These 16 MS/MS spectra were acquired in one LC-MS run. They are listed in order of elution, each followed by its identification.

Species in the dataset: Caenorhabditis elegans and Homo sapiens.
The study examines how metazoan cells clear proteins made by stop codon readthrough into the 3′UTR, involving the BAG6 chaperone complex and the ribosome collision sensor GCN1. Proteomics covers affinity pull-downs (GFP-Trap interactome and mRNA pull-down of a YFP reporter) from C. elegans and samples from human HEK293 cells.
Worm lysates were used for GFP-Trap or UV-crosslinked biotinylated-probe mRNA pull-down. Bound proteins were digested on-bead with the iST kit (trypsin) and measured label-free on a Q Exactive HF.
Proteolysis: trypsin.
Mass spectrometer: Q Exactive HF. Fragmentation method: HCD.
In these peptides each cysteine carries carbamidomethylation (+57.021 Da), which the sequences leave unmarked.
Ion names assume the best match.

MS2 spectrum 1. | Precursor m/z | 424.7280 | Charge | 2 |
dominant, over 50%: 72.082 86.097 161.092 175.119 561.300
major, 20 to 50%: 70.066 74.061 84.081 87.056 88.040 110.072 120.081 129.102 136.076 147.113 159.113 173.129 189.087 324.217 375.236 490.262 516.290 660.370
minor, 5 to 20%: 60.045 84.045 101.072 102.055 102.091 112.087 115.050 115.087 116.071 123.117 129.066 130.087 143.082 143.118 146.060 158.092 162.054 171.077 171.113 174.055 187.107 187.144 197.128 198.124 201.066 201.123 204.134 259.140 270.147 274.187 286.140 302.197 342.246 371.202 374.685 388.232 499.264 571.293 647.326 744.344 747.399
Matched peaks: {"y1": 175.119, "y3": 375.236, "y4": 490.262, "y5": 561.300, "y6": 660.370, "y7": 747.399, "b2": 189.087, "y1-NH3": 158.092, "y2-NH3": 259.140, "b2-H2O": 171.077, "b3-H2O": 270.147, "a1": 74.061, "a2": 161.092, "internal-VA-CO": 143.118, "internal-SV-CO": 159.113, "internal-VA": 171.113, "internal-VT-CO": 173.129, "internal-SV": 187.107, "internal-VT": 201.123, "internal-VAD": 286.140, "imm. S": 60.045, "imm. V": 72.082, "imm. D": 88.040, "imm. R-NH3": 112.087}
Likeliest peptide: TSVADVTR
Confidence in the match: confident

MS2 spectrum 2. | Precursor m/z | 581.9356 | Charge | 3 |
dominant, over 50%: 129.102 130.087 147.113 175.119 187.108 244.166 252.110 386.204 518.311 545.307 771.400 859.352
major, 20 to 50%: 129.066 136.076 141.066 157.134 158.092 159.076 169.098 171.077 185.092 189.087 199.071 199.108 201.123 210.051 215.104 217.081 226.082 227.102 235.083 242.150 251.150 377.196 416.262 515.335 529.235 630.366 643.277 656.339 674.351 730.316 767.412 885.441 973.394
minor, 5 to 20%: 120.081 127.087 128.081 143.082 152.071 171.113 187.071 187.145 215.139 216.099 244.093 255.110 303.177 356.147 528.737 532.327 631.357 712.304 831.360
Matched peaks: {"y1": 175.119, "y2": 303.177, "y3": 416.262, "y4": 545.307, "y5": 674.351, "y6": 771.400, "y6++": 386.204, "y7": 885.441, "b4": 529.235, "b5": 643.277, "b6": 730.316, "b7": 859.352, "b8": 973.394, "y1-NH3": 158.092, "y5-H2O": 656.339, "y6-H2O++": 377.196, "b2-NH3": 255.110, "b6-H2O": 712.304, "a7": 831.360, "internal-PEE": 356.147}
Likeliest peptide: DRQENSENPEELQR
Confidence in the match: confident

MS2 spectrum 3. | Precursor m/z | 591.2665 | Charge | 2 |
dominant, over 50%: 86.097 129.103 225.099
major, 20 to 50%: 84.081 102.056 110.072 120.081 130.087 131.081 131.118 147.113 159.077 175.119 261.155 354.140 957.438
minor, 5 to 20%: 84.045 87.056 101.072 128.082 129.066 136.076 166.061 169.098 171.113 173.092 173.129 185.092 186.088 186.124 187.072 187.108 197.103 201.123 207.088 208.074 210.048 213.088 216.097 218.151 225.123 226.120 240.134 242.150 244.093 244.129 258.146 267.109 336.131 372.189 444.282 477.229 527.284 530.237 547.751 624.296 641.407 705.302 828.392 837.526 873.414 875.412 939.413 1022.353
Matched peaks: {"y1": 147.113, "y2": 261.155, "y4": 477.229, "y5": 624.296, "y7": 828.392, "y8": 957.438, "y9++": 547.751, "b2": 225.099, "b3": 354.140, "b6": 705.302, "y1-H2O": 129.103, "y1-NH3": 130.087, "y2-NH3": 244.129, "y3-H2O": 372.189, "y8-H2O": 939.413, "b2-H2O": 207.088, "b3-H2O": 336.131, "a2": 197.103, "imm. E-H2O": 84.045, "imm. K-NH3": 84.081, "imm. N": 87.056, "imm. E": 102.056, "imm. H": 110.072, "imm. F": 120.081}
Likeliest peptide: SHEGFFSENK
Confidence in the match: confident

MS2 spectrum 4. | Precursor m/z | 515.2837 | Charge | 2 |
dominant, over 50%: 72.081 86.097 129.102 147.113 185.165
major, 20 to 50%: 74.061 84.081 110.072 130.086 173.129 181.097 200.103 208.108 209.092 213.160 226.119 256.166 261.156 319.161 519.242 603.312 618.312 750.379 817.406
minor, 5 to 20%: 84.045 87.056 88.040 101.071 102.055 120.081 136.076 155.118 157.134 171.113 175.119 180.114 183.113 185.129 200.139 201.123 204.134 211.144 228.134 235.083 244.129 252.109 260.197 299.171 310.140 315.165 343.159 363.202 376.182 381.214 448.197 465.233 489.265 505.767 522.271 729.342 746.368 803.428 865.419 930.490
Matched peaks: {"y1": 147.113, "y3": 319.161, "y5": 519.242, "y6": 618.312, "y7": 746.368, "y8": 817.406, "y9": 930.490, "b2": 213.160, "y1-H2O": 129.102, "y1-NH3": 130.086, "y2-H2O": 244.129, "y7-NH3": 729.342, "a2": 185.165, "internal-AQV": 299.171, "imm. V": 72.081, "imm. E-H2O": 84.045, "imm. K-NH3": 84.081, "imm. L/I": 86.097, "imm. D": 88.040, "imm. Q": 101.071, "imm. E": 102.055}
Likeliest peptide: VLAQVAEGDK
Confidence in the match: confident

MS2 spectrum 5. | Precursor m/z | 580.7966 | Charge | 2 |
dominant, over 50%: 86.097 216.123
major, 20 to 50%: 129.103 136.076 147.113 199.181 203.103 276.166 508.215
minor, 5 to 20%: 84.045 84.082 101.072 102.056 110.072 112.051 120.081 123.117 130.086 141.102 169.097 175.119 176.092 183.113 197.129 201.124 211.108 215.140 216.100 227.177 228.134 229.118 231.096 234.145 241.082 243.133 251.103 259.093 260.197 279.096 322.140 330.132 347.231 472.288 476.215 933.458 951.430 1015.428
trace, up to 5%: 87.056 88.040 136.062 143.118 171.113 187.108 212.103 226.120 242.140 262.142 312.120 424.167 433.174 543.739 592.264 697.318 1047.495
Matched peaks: {"y1": 147.113, "y2": 234.145, "y3": 347.231, "y8": 933.458, "y9": 1047.495, "b2": 228.134, "y1-H2O": 129.103, "y1-NH3": 130.086, "b2-NH3": 211.108, "imm. E-H2O": 84.045, "imm. K-NH3": 84.082, "imm. L/I": 86.097, "imm. N": 87.056, "imm. D": 88.040, "imm. E": 102.056}
Likeliest peptide: LNEENDVISK
Confidence in the match: confident

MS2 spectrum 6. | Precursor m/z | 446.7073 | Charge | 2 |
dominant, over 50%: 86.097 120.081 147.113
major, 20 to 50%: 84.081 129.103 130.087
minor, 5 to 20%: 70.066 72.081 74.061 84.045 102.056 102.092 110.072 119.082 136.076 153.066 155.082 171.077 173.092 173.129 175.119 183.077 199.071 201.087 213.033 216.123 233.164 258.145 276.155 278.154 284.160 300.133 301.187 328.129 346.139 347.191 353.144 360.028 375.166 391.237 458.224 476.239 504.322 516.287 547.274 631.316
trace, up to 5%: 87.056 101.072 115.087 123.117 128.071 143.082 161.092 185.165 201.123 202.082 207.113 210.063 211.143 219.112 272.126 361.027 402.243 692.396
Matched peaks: {"y1": 147.113, "y2": 276.155, "y3": 347.191, "y4": 476.239, "y5": 547.274, "b2": 199.071, "b3": 346.139, "y1-H2O": 129.103, "y1-NH3": 130.087, "y2-H2O": 258.145, "y4-H2O": 458.224, "b3-H2O": 328.129, "a1": 84.045, "a2": 171.077, "internal-AEA": 272.126, "imm. K-NH3": 84.081, "imm. Q": 101.072, "imm. E": 102.056, "imm. F": 120.081}
Likeliest peptide: [Gln->pyro-Glu]-QSFAEAEK
Confidence in the match: confident

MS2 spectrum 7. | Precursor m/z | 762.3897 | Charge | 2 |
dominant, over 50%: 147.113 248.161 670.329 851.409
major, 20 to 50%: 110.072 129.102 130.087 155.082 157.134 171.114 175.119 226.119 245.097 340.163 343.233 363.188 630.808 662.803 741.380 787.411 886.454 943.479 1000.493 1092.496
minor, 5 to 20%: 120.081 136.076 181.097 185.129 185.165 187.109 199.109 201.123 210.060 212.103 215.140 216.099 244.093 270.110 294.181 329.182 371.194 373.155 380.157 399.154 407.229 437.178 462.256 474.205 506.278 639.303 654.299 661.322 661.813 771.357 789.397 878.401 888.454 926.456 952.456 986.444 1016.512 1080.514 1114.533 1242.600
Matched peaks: {"y1": 147.113, "y2": 248.161, "y3": 363.188, "y4": 462.256, "y7": 789.397, "y8": 886.454, "y9": 943.479, "y10": 1000.493, "y11": 1114.533, "y13": 1242.600, "y14++": 670.329, "b2": 185.129, "y1-H2O": 129.102, "y1-NH3": 130.087, "y9-NH3": 926.456, "y14-H2O++": 661.322, "y14-NH3++": 661.813, "b6-H2O": 506.278, "a2": 157.134, "internal-GGP": 212.103, "internal-PGA": 226.119, "internal-PGAN": 340.163, "internal-PPTEVD": 639.303}
Likeliest peptide: AIPGANGGPPTEVDTK
Confidence in the match: confident

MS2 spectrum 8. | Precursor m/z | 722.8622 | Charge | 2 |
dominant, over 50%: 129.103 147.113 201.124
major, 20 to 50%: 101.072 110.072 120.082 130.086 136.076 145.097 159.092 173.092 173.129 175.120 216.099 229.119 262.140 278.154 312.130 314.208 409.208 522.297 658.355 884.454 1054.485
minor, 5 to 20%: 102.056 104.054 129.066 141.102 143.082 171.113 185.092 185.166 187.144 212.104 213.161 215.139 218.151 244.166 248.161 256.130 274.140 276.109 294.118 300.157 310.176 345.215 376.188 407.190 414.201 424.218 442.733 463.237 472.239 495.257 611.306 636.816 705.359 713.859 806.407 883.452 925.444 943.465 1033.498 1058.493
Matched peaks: {"y1": 147.113, "y2": 278.154, "y6": 705.359, "y7": 806.407, "y8": 943.465, "y8++": 472.239, "y9": 1058.493, "y11++": 636.816, "b2": 173.092, "b3": 274.140, "b9": 925.444, "b10": 1054.485, "y1-H2O": 129.103, "y1-NH3": 130.086, "y8-H2O++": 463.237, "b3-H2O": 256.130, "a2": 145.097, "parent-H2O++": 713.859, "imm. E": 102.056, "imm. M": 104.054, "imm. H": 110.072}
Likeliest peptide: TATLDHTANELMK
Confidence in the match: confident

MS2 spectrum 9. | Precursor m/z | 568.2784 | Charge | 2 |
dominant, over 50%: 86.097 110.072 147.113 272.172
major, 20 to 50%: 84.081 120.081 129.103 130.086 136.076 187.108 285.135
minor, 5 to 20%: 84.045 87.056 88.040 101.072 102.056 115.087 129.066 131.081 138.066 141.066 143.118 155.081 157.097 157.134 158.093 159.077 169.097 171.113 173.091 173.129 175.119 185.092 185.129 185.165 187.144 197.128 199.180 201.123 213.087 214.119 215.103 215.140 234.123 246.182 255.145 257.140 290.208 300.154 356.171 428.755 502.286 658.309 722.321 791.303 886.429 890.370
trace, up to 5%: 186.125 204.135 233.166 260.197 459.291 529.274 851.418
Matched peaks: {"y1": 147.113, "y2": 246.182, "y7": 851.418, "b2": 285.135, "b6": 791.303, "b7": 890.370, "y1-H2O": 129.103, "y1-NH3": 130.086, "a2": 257.140, "imm. E-H2O": 84.045, "imm. K-NH3": 84.081, "imm. D": 88.040, "imm. E": 102.056, "imm. H": 110.072, "imm. F": 120.081}
Likeliest peptide: HFFDEDVVK
Confidence in the match: probable

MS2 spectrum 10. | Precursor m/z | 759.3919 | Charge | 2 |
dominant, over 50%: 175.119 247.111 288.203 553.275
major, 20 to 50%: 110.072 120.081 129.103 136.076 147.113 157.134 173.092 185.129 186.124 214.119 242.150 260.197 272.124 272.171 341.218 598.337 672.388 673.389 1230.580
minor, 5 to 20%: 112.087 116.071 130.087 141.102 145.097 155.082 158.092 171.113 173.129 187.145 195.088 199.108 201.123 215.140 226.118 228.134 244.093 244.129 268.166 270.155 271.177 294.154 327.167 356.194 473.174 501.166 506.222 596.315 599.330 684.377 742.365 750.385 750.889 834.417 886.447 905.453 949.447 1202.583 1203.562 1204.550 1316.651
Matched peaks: {"y1": 175.119, "y2": 288.203, "y7": 834.417, "y8": 949.447, "y9++": 553.275, "b2": 185.129, "b8": 886.447, "b11": 1230.580, "y1-NH3": 158.092, "y2-NH3": 271.177, "a2": 157.134, "a11": 1202.583, "parent-H2O++": 750.385, "imm. R-NH3": 112.087, "parent-H2O++ isotope": 750.889}
Likeliest peptide: ALLDRDAMSQELR
Confidence in the match: confident

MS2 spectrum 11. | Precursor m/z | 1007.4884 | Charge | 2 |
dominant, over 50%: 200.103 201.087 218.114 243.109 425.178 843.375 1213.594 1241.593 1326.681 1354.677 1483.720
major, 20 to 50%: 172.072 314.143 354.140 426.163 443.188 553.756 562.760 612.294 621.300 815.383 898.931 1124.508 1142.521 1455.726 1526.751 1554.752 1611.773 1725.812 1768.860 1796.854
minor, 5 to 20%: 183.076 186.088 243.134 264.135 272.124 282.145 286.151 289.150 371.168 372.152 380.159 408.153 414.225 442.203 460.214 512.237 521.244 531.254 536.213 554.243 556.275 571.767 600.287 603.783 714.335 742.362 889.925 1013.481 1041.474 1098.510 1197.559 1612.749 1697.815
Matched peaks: {"y2": 218.114, "y3": 289.150, "y5": 460.214, "y6": 531.254, "b3": 414.225, "b5": 600.287, "b6": 714.335, "b7": 843.375, "b9": 1041.474, "b9++": 521.244, "b10": 1142.521, "b10++": 571.767, "b11": 1241.593, "b11++": 621.300, "b12": 1354.677, "b13": 1483.720, "b13++": 742.362, "b14": 1554.752, "b15": 1611.773, "b16": 1725.812, "b17": 1796.854, "b17++": 898.931, "y2-H2O": 200.103, "y2-NH3": 201.087, "y3-NH3": 272.124, "y5-NH3": 443.188, "b9-H2O++": 512.237, "b10-H2O": 1124.508, "b10-H2O++": 562.760, "b11-H2O++": 612.294, "b17-H2O++": 889.925, "a7": 815.383, "a9": 1013.481, "a11": 1213.594, "a12": 1326.681, "a13": 1455.726, "a14": 1526.751, "a16": 1697.815, "a17": 1768.860, "internal-GN": 172.072, "internal-NA": 186.088, "internal-AGN": 243.109, "internal-IE": 243.134, "internal-GNAQ": 371.168, "internal-EAGN": 372.152}
Likeliest peptide: AWRGENEPTTVIEAGNAQA
Confidence in the match: confident

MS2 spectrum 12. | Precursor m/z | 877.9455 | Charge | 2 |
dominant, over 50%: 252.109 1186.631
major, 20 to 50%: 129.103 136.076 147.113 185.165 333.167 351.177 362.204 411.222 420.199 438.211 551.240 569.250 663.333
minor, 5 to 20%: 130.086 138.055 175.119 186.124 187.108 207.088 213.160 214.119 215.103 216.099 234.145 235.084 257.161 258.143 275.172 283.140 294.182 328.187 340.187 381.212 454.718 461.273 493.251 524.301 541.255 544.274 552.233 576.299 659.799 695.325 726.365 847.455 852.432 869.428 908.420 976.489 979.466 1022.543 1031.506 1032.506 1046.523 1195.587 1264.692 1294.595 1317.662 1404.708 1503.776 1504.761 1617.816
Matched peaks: {"y1": 147.113, "y2": 275.172, "y3": 362.204, "y4": 461.273, "y5": 576.299, "y6": 663.333, "y8": 847.455, "y9": 976.489, "y11": 1186.631, "y12": 1317.662, "y13": 1404.708, "y14": 1503.776, "y15": 1617.816, "b2": 252.109, "b3": 351.177, "b4": 438.211, "b5": 569.250, "b8": 908.420, "b8++": 454.718, "b9": 979.466, "b12": 1294.595, "y1-H2O": 129.103, "y1-NH3": 130.086, "y2-H2O": 257.161, "y2-NH3": 258.143, "b2-NH3": 235.084, "b3-H2O": 333.167, "b4-H2O": 420.199, "b5-H2O": 551.240, "a5": 541.255, "parent-NH3++": 869.428, "internal-NV-CO": 186.124, "internal-VS": 187.108, "internal-NV": 214.119, "internal-DV": 215.103, "internal-SQ": 216.099, "internal-PIE": 340.187, "internal-PIEA": 411.222}
Likeliest peptide: HNVSMPIEAISDVSQK
Confidence in the match: confident

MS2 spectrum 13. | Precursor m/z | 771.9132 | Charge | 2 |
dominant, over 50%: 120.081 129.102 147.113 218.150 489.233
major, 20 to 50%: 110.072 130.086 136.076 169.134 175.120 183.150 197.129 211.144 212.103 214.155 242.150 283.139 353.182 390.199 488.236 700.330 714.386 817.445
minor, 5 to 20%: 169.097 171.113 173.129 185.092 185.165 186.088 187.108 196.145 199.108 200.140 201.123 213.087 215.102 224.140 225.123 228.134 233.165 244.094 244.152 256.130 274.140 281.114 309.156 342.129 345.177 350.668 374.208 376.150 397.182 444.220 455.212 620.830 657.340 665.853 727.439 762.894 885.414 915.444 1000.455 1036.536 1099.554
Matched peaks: {"y1": 147.113, "y2": 218.150, "y4": 390.199, "y8": 817.445, "b2": 242.150, "y1-H2O": 129.102, "y1-NH3": 130.086, "y2-H2O": 200.140, "y2-NH3": 201.123, "b2-H2O": 224.140, "b2-NH3": 225.123, "b3-NH3": 353.182, "b9-H2O": 1036.536, "a2": 214.155, "internal-GDA": 244.094}
Likeliest peptide: QLQENITNIVGDAK
Confidence in the match: probable

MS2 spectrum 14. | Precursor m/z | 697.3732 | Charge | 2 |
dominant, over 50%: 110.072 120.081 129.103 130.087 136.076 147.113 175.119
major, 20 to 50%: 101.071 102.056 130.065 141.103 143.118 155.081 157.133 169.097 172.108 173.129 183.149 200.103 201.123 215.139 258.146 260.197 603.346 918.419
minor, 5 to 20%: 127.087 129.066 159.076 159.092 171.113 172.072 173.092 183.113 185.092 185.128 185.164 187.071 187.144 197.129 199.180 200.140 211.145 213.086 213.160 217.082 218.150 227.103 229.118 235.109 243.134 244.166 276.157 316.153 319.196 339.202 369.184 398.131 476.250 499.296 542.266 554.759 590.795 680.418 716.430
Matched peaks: {"y1": 147.113, "y2": 218.150, "y3": 319.196, "y6": 603.346, "y7": 716.430, "b2": 200.103, "y1-H2O": 129.103, "y1-NH3": 130.087, "y2-H2O": 200.140, "y2-NH3": 201.123, "a1": 101.071, "a2": 172.108, "internal-SLD": 316.153, "imm. Y": 136.076}
Likeliest peptide: QASLDYLGNITAK
Confidence in the match: confident

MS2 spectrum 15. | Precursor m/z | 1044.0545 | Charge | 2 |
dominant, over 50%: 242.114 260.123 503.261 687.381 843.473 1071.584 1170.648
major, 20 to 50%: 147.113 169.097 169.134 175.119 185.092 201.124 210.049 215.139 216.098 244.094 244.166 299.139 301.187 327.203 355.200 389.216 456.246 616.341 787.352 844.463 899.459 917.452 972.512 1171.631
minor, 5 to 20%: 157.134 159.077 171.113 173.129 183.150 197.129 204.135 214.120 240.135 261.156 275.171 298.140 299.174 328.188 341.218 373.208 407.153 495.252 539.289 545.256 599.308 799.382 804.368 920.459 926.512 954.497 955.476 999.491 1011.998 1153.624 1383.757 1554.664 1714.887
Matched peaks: {"y1": 147.113, "y2": 275.171, "y3": 389.216, "y4": 503.261, "y5": 616.341, "y6": 687.381, "y8": 843.473, "y9": 972.512, "y10": 1071.584, "y11": 1170.648, "y16": 1714.887, "b2": 159.077, "b3": 260.123, "b4": 373.208, "b8": 804.368, "b9": 917.452, "y5-NH3": 599.308, "y9-H2O": 954.497, "y9-NH3": 955.476, "y11-NH3": 1153.624, "b3-H2O": 242.114, "b4-H2O": 355.200, "b5-H2O": 456.246, "b8-NH3": 787.352, "b9-H2O": 899.459, "b10-NH3": 999.491, "internal-VA": 171.113, "internal-TL-H2O": 197.129, "internal-TL": 215.139, "internal-ALN": 299.174, "internal-NLV": 327.203, "internal-VVE": 328.188, "internal-GVAL": 341.218}
Likeliest peptide: TGTLTTDNLVVEGVALNNQK
Confidence in the match: confident

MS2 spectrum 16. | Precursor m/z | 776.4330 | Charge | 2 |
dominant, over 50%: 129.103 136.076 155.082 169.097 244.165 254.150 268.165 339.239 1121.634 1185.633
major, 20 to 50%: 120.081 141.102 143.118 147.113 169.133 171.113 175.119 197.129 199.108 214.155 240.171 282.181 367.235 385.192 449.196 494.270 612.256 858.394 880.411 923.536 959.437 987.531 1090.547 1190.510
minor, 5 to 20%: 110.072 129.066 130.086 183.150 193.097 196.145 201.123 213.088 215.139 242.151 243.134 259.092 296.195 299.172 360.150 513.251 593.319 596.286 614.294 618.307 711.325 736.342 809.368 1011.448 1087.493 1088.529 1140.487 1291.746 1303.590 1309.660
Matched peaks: {"y1": 175.119, "y8": 987.531, "y8++": 494.270, "y10": 1185.633, "y10++": 593.319, "b2": 197.129, "b3": 254.150, "b4": 367.235, "y8-CH4SO": 923.536, "y10-CH4SO": 1121.634, "y12-CH4SO": 1291.746, "a2": 169.133, "a4": 339.239}
Likeliest peptide: VPGLPTPVENM[Oxidation]ILR
Confidence in the match: probable